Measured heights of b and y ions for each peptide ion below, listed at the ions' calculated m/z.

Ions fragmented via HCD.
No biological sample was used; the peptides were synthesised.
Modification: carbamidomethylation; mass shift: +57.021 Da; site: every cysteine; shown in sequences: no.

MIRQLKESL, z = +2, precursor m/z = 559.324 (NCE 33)
132.102 300 "y1", 219.134 480 "y2", 245.132 80 "b2", 321.691 10 "b5(2+)", 348.177 40 "y3",
385.739 140 "b6(2+)", 401.233 190 "b3", 437.261 20 "y7(2+)", 450.260 960 "b7(2+)", 476.271 160 "y4",
493.776 560 "b8(2+)", 529.292 270 "b4", 642.376 860 "b5", 717.414 20 "y6", 770.471 1000 "b6",
873.515 160 "y7", 899.513 360 "b7", 986.599 70 "y8"

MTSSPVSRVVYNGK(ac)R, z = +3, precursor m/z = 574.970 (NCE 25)
233.095 160 "b2", 407.159 20 "b4", 473.245 10 "b9(2+)", 658.875 440 "y11(2+)", 679.352 40 "y5",
702.391 190 "y12(2+)", 745.907 1000 "y13(2+)", 778.421 40 "y6", 796.431 450 "y14(2+)"

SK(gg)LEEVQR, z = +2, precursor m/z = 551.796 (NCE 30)
175.119 60 "y1", 303.178 80 "y2", 330.177 170 "b2", 402.246 80 "y3", 443.261 120 "b3",
508.280 110 "y7(2+)", 531.289 150 "y4", 572.304 30 "b4", 660.331 420 "y5", 701.346 20 "b5",
773.415 1000 "y6", 800.415 20 "b6"

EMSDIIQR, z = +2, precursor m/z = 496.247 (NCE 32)
175.119 310 "y1", 261.090 80 "b2", 265.176 30 "y4(2+)", 303.178 500 "y2", 416.262 930 "y3",
463.149 10 "b4", 529.346 570 "y4", 644.373 350 "y5", 731.405 1000 "y6", 862.445 50 "y7"

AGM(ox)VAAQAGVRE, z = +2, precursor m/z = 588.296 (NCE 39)
129.066 30 "b2", 276.101 500 "b3", 304.162 70 "y2", 375.170 80 "b4", 446.207 20 "b5",
460.251 160 "y4", 517.244 20 "b6", 531.289 240 "y5", 659.347 290 "y6", 730.384 710 "y7",
801.421 1000 "y8", 900.490 440 "y9"

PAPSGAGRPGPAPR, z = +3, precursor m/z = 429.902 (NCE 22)
169.097 209 "b2", 468.262 66 "y10(2+)", 511.778 121 "y11(2+)", 560.305 1000 "y12(2+)", 595.823 99 "y13(2+)"

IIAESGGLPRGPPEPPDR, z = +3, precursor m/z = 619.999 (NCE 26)
175.119 10 "y1", 227.175 150 "b2", 298.213 40 "b3", 427.255 10 "b4", 484.251 50 "y4",
559.291 40 "y10(2+)", 644.344 30 "y12(2+)", 672.855 100 "y13(2+)", 716.371 210 "y14(2+)", 780.892 160 "y15(2+)",
807.400 70 "y7", 816.410 1000 "y16(2+)", 872.952 80 "y17(2+)"

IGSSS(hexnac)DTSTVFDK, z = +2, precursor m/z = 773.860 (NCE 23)
147.113 180 "y1", 171.113 780 "b2", 258.145 550 "b3", 262.140 370 "y2", 345.177 180 "b4",
409.208 1000 "y3", 609.324 180 "y5", 912.431 710 "y8", 1202.542 240 "y9"

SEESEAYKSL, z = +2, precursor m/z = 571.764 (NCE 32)
132.102 100 "y1", 217.082 1000 "b2", 219.134 200 "y2", 346.124 170 "b3", 347.229 420 "y3",
433.157 50 "b4", 510.292 200 "y4", 581.329 220 "y5", 633.236 30 "b6", 710.372 140 "y6",
797.404 290 "y7", 926.447 330 "y8", 1011.427 40 "b9"